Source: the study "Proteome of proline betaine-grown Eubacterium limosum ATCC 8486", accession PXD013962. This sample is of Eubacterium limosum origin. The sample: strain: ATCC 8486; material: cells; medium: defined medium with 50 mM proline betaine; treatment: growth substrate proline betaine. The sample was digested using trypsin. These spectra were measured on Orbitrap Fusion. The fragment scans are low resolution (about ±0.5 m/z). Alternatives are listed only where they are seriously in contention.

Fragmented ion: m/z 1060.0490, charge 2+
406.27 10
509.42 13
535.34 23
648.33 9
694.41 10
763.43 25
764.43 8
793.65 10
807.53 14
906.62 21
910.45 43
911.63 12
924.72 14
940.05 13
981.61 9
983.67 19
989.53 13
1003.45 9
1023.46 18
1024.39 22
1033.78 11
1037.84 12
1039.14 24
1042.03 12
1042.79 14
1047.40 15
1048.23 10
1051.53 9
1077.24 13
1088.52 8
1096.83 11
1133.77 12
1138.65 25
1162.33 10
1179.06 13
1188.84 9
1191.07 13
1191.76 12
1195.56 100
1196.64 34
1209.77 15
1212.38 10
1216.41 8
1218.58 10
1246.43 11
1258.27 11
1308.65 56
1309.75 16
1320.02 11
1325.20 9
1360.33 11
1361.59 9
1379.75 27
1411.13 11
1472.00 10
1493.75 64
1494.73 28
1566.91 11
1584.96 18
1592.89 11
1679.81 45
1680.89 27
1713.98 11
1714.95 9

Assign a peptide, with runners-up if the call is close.
VGAIVSVNALGDIFDIESGDK (99%)

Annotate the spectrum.
1195.56 is y_11, 1493.75 is y_14, 1308.65 is y_12, 1679.81 is y_16, 910.45 is y_8, 1196.64 is y_11 isotope, 1494.73 is y_14 isotope, 1680.89 is y_16 isotope, 1379.75 is y_13, 763.43 is y_7, 1138.65 is y_10, 535.34 is y_5, 906.62 is b_10-H2O, 1023.46 is y_9, 1584.96 is b_16, 1309.75 is y_12 isotope, 1209.77 is b_13, 924.72 is b_10, 509.42 is b_6-H2O, 1191.76 is b_13-H2O, 911.63 is y_8 isotope, 1592.89 is y_15, 1566.91 is b_16-H2O, 1713.98 is b_17, 1472.00 is b_15, 406.27 is y_4, 648.33 is y_6, 1714.95 is b_17 isotope, 981.61 is b_11, 764.43 is y_7 isotope

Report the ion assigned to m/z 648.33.
You are looking at y_6 at m/z 648.33, which corresponds to the last 6 residues (IESGDK), charge 1+.

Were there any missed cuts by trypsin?
None were missed.

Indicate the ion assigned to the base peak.
m/z 1195.56, ion y_11, the last 11 residues (GDIFDIESGDK), charge 1+.